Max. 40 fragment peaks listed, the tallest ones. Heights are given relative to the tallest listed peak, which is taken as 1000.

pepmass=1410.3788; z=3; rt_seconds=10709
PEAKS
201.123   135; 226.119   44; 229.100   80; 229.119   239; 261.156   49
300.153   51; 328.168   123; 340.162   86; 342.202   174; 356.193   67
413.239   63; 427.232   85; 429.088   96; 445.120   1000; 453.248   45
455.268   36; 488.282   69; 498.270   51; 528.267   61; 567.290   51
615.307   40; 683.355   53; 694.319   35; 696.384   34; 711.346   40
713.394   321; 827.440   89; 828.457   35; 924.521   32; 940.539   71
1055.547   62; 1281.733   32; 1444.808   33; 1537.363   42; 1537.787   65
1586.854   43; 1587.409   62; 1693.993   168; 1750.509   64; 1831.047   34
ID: DLIADSNPMVVANAVAALSEISESHPNSNLLDLNPQNINK via the M+1 peak
Confidence in the match: leaning
Alternatives: DLIADSNPMVVANAVAALSEISESHPNSN[Deamidated]LLDLNPQNINK [doubtful]; DLIADSNPMVVAN[Deamidated]AVAALSEISESHPNSNLLDLNPQNINK [doubtful]; DLIADSNPMVVANAVAALSEISESHPN[Deamidated]SNLLDLNPQNINK [doubtful]
Measured neutral mass: 4228.115 Da (M+1 peak)
Peak assignments (best match): y6 (713.394), b2 (229.119), b3 (342.202), a2 (201.123), int. PMV (328.168), y7 (827.440), int. NPQ (340.162), int. PMVV (427.232), y8 (940.539), y4 (488.282), int. QNI (356.193), b4 (413.239), y9 (1055.547), b5 (528.267), int. PMVVA (498.270), int. IAD (300.153), int. PQNIN (567.290), y2 (261.156), int. LNPQ (453.248), b6 (615.307), y7 M+1 (828.457), y11 (1281.733)

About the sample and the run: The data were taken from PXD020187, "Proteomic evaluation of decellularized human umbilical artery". The sample is from Homo sapiens. Sample conditions: material: umbilical artery; treatment: decellularized (CHAPS then SDS detergent). Proteins were cut into peptides with trypsin. Mass spectrometer: LTQ. Fragmentation method: HCD.